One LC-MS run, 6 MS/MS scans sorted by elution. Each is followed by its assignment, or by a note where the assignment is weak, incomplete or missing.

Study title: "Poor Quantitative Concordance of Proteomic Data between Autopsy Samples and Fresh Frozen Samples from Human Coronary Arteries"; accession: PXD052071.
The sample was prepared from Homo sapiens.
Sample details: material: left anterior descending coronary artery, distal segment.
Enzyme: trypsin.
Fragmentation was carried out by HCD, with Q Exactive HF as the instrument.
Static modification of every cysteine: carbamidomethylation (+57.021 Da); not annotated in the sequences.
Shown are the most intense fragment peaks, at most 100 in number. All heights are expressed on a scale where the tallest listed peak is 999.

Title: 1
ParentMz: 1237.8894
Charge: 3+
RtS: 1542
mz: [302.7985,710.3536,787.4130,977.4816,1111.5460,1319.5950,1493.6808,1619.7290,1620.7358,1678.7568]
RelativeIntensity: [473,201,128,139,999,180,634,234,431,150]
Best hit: VGDRGPAGPP(+15.99)GGP(+15.99)GDKGDP(+15.99)GEDGQP(+15.99)GPDGP(+15.99)PGPAGTTGQR, very low
Annotation:
y12	1111.5460
y16	1493.6808
b18 iso1	1620.7358
b18	1619.7290
b8	710.3536
b15	1319.5950
y18	1678.7568
b11	977.4816
y8	787.4130

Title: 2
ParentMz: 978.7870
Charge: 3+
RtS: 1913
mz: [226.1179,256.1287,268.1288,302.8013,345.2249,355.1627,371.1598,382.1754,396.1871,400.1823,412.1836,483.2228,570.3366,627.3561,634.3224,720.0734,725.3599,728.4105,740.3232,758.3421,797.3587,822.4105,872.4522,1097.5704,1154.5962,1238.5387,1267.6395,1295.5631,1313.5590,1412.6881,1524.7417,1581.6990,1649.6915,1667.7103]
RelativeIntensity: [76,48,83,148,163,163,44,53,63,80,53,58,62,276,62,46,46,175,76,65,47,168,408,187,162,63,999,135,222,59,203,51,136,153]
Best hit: GPTGSP(+15.99)GTSGP(+15.99)P(+15.99)GSAGPP(+15.99)GSP(+15.99)GPQGSTGPQGIR, very low
Annotation:
y13	1267.6395
y9	872.4522
y6	627.3561
b16	1313.5590
y16	1524.7417
y11	1097.5704
y7	728.4105
y3	345.2249
internal PP(+15.99)GS	355.1627
y12	1154.5962
b20	1667.7103
b20-H2O	1649.6915
b16-H2O	1295.5631
internal GPP(+15.99)	268.1288
b5	400.1823
b9-H2O	740.3232
internal PQ	226.1179
internal P(+15.99)GPQ	396.1871
b15-H2O	1238.5387
y5	570.3366
y13^2	634.3224
internal P(+15.99)GSAGP	483.2228
b5-H2O	382.1754
b3	256.1287

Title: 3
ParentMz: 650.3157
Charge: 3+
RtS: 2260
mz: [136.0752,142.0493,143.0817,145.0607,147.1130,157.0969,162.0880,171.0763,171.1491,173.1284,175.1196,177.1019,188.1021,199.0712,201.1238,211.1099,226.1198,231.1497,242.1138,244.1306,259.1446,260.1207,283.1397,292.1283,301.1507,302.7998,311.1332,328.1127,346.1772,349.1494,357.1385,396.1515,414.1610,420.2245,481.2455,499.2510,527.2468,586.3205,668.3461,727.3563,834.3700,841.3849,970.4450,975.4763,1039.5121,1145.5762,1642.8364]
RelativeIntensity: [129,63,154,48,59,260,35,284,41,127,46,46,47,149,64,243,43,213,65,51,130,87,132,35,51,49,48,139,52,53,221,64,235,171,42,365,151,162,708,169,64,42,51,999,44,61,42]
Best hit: GVSGFP(+15.99)GADGIP(+15.99)GHPGQGGPR, very low
Annotation:
y10	975.4763
y7	668.3461
b2	157.0969
internal P(+15.99)GADG	414.1610
internal P(+15.99)GAD	357.1385
internal P(+15.99)GADGI	527.2468
b4-H2O	283.1397
internal P(+15.99)GA	242.1138
y12	1145.5762
b4	301.1507
b3	244.1306
y1	175.1196
b3-H2O	226.1198
internal SGF	292.1283

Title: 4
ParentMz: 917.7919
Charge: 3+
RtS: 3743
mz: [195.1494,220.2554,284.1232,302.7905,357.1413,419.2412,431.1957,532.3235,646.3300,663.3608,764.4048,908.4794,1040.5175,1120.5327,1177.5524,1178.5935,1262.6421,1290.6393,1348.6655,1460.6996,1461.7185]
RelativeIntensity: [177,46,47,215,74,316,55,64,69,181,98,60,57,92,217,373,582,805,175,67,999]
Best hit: GP(+15.99)P(+15.99)GRPGLP(+15.99)GADGLP(+15.99)GP(+15.99)P(+15.99)GTMLMLPFR, very low or GPP(+15.99)GRP(+15.99)GLP(+15.99)GADGLP(+15.99)GP(+15.99)PGTM(+15.99)LMLPFR, very low
Localization is not certain.
Annotation (first sequence):
y13	1461.7185
b14	1290.6393
a14	1262.6421
y10	1178.5935
y3	419.2412
b13	1177.5524
y5	663.3608
y12	1348.6655
b8	764.4048
b12	1120.5327
internal P(+15.99)GAD	357.1413
y11^2	646.3300
b16	1460.6996
y4	532.3235
b3	284.1232

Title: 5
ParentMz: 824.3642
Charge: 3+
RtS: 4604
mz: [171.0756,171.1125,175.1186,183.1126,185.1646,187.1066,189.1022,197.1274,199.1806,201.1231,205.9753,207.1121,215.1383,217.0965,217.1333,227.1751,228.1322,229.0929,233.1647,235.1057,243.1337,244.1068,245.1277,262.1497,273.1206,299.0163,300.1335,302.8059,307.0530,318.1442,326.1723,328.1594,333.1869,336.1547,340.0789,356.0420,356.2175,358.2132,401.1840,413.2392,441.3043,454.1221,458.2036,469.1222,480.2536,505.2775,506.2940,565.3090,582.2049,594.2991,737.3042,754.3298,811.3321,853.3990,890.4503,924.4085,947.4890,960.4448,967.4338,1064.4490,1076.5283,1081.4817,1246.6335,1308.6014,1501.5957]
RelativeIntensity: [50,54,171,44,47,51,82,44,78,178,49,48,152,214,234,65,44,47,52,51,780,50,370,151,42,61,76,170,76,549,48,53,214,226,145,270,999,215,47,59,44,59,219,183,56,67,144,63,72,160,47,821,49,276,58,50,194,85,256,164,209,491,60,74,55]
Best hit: FSTM(+15.99)P(+15.99)FLFCNINNVCNFASR, very low
Annotation:
y6	754.3298
b3-H2O	318.1442
y9	1081.4817
y2-NH3	245.1277
y7	853.3990
y8	967.4338
b3	336.1547
b2-H2O	217.0965
y3	333.1869
y1	175.1186
y9-NH3	1064.4490
y5	594.2991
y2	262.1497
y11	1308.6014
y4	480.2536
internal NNV	328.1594
b2	235.1057
a2	207.1121
internal NN	229.0929
y6-NH3	737.3042
internal NI	228.1322

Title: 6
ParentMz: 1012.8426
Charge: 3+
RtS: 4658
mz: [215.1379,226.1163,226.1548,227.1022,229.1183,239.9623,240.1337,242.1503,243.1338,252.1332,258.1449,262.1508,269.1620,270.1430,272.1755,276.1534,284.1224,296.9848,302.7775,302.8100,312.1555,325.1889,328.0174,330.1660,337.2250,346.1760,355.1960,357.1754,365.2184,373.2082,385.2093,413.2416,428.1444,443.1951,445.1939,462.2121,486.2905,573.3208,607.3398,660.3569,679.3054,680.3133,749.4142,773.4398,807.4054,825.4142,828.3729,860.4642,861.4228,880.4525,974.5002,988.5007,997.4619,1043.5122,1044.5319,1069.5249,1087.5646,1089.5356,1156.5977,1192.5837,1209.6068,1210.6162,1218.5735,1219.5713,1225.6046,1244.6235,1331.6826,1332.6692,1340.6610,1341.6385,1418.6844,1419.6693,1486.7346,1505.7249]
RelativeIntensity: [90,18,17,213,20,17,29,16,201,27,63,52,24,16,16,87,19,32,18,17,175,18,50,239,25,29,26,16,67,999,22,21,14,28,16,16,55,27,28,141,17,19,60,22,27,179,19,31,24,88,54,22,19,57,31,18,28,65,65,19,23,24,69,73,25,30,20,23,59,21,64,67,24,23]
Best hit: LESMPPGLPSSLMYLSLEN(+0.98)NSISSIPEK as its M+2 isotope, moderate or LESMPPGLPSSLMYLSLENN(+0.98)SISSIPEK as its M+2 isotope, very low
Taxon: Homo sapiens
Annotation (first sequence):
y3	373.2082
b3	330.1660
internal PE	227.1022
b2	243.1338
b8	825.4142
b3-H2O	312.1555
y6	660.3569
a2	215.1379
y2	276.1534
y11 iso1	1219.5713
y11	1218.5735
internal PPGL	365.2184
y10	1089.5356
y13	1418.6844
y2-H2O	258.1449
b13	1340.6610
y4	486.2905
y9	974.5002
y8	860.4642
b4-H2O	443.1951
internal PPG	252.1332
y5	573.3208
b8-H2O	807.4054
y3-H2O	355.1960
b12 iso1	1210.6162
b12	1209.6068
internal LPSS	385.2093
y7	773.4398
y12	1331.6826
internal PSSLMY iso1	680.3133
internal PSSLMY	679.3054
internal SLEN(+0.98)	445.1939